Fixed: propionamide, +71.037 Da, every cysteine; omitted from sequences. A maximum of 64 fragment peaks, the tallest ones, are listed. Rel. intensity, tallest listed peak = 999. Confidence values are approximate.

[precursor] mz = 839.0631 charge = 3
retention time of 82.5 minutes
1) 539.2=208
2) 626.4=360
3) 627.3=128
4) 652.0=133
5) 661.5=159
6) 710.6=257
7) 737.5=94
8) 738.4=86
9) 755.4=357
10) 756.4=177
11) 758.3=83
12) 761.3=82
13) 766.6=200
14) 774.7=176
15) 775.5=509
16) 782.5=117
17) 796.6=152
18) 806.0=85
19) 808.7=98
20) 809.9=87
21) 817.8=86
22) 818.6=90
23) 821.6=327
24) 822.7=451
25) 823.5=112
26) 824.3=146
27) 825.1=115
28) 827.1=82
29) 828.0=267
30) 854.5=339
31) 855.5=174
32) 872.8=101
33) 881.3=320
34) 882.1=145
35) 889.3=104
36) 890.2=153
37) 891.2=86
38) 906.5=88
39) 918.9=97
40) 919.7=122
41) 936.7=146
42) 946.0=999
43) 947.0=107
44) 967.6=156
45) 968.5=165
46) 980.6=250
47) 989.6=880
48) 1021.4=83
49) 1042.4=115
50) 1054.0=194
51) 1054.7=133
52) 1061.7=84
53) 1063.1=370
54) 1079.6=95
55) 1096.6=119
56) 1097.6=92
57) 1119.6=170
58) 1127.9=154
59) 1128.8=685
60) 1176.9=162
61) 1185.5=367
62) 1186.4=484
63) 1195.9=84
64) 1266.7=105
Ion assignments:
539.2 → y4
626.4 → y5 +S
755.4 → y6 +E
854.5 → y7 +V
967.6 → y8 +L
1096.6 → y9 +E
1266.7 → y11 +AV
710.6 → b13²⁺
881.3 → b16²⁺ +ELV
1185.5 → b21²⁺
1079.6 → y9-NH3
627.3 → y5 isotope
756.4 → y6 isotope
855.5 → y7 isotope
1097.6 → y9 isotope
Candidates, best first:
1) YGNNDDRVDSIAVELVESFMNK [99%]
PTMs: none
Theoretical neutral mass: 2514.1697 Da
Intensity explained: 25%
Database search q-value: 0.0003
Measured neutral mass: 2514.167 Da
Stretches of unproven order: Y1-I11, A12-V13, F19-N21

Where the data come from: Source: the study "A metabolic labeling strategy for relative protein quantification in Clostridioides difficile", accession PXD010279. Species of origin: Clostridioides difficile 630. Cytosolic protein from sonicated cells, 14N sample mixed 1:1 with 15N heavy standard, SDS-PAGE with 10 gel slices, in-gel trypsin digestion, iRT peptides; nanoLC C18 80 min gradient, LTQ Orbitrap Velos Pro, top-20 DDA. Conditions of this sample: strain: 630Δerm; material: cells; extract: cytosolic protein fraction; medium: brain heart infusion (BHI) complex medium; time: late exponential phase; internal standard: 15N-labelled cells grown on 15N-CDCM. Enzymatic digestion was performed using trypsin. Mass spectrometer: LTQ Orbitrap Velos. Fragmentation method: CID. Low-resolution MS/MS; allow 0.5 m/z on fragment masses.